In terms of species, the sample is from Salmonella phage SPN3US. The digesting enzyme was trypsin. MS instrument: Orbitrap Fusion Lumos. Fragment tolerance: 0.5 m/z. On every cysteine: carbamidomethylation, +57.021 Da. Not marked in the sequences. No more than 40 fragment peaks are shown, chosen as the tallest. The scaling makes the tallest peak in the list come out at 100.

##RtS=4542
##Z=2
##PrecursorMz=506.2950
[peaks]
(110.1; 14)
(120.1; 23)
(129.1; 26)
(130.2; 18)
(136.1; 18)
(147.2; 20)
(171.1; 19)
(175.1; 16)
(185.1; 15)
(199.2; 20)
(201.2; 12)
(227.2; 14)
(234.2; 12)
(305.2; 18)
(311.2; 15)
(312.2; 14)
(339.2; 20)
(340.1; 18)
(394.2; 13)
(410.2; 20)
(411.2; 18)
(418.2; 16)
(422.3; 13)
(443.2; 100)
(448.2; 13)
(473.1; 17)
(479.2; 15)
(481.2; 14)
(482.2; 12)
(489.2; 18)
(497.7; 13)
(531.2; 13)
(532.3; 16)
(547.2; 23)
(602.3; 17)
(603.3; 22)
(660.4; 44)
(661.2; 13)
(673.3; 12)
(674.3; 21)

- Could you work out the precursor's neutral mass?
  Subtract 1.00728 from the m/z and multiply the result by 2: 1010.575 Da.

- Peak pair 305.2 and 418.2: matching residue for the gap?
  The distance between the peaks is 113.0, which fits the residue mass of leucine or isoleucine (L/I), 113.1.

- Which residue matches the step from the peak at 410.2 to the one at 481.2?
  The gap comes to 71.0. The residue that fits is alanine (A), residue mass 71.0.

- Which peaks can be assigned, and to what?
  y1 +K 147.2, y2 +S 234.2, y3 +A 305.2, y4 +I 418.2, y5 +L 531.2, y6 +A 602.3, y7 +A 673.3, b3 +(-17.03)-QNL 339.2, b4 +A 410.2, b5 +A 481.2, y1-H2O 129.1, a3 311.2

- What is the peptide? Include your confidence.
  {"(-17.03)-QNLAALIASK": "secure"}

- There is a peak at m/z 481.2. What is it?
  Identity of m/z 481.2: b5 - the first 5 residues (QNLAA), charge 1+.

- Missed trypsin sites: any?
  Missed cleavages: none.

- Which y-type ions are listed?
  y1, y2, y3, y4, y5, y6 and y7.